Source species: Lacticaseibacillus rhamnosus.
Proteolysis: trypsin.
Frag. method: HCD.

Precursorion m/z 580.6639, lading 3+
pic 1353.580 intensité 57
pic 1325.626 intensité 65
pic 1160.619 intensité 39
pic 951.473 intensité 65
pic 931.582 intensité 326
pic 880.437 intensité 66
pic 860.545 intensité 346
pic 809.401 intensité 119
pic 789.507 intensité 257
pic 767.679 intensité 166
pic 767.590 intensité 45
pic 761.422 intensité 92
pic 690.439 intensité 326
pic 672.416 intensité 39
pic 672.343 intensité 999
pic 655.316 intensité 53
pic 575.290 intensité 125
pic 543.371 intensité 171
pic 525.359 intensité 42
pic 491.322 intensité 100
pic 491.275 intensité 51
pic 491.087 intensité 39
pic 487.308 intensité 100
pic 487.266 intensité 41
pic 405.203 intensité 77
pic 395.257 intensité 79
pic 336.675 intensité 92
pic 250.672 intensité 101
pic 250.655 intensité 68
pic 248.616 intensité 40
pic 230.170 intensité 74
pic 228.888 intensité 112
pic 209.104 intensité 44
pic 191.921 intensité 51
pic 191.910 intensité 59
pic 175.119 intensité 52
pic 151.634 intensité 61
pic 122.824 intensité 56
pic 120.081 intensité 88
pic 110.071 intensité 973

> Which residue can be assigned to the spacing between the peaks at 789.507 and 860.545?
Observed difference: 71.038. Matching residue: alanine (A). Residue mass: 71.037.

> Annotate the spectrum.
  175.12 y1
  575.29 y5
  672.34 y6
  336.68 y6^2+
  809.40 y7
  405.20 y7^2+
  880.44 y8
  951.47 y9
  543.37 b3
  690.44 b4
  789.51 b5
  860.55 b6
  931.58 b7
  655.32 y6-17
  525.36 b3-18
  209.10 AH internal
  110.07 immonium H
  120.08 immonium F
  230.17 tag ion

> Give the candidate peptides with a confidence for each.
(tmt)-VLTFVAAHPGTNQR (99%)

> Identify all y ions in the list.
y1, y5, y6, y7, y8 and y9.

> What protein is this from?
MarR family transcriptional regulator (HWN39_00770, A0A7Y7UH70), residues 38 to 51; the same sequence is also encoded elsewhere (other genes: 3).

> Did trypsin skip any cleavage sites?
None.